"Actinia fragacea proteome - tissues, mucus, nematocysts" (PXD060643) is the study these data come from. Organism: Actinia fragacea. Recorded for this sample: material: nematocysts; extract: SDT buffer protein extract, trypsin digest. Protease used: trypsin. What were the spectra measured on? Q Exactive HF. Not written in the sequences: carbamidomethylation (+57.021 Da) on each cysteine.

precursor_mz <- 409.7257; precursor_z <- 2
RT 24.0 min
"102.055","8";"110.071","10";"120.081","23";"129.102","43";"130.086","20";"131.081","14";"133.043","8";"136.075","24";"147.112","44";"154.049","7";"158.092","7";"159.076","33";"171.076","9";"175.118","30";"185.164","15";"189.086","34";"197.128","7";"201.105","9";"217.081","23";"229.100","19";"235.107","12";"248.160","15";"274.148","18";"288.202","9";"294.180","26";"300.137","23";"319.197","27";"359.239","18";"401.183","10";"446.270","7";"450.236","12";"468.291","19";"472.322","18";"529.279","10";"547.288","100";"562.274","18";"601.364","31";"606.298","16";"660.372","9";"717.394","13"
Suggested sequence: TGLPMATK
ID confidence: very strong
Modified residues: none
Calculated mass: 817.4368 Da
Bond coverage: 7 of 7
Neutral mass: 817.437 Da
Residues whose order the peaks leave open: none
Peak annotations: 129.10 (y1-H2O); 130.09 (y1-NH3); 131.08 (a2); 147.11 (y1); 159.08 (b2); 248.16 (y2); 274.15 (y5++); 300.14 (int(PMA)); 319.20 (y3); 401.18 (int(PMAT)); 450.24 (y4); 529.28 (y5-H2O); 547.29 (y5); 660.37 (y6); 717.39 (y7)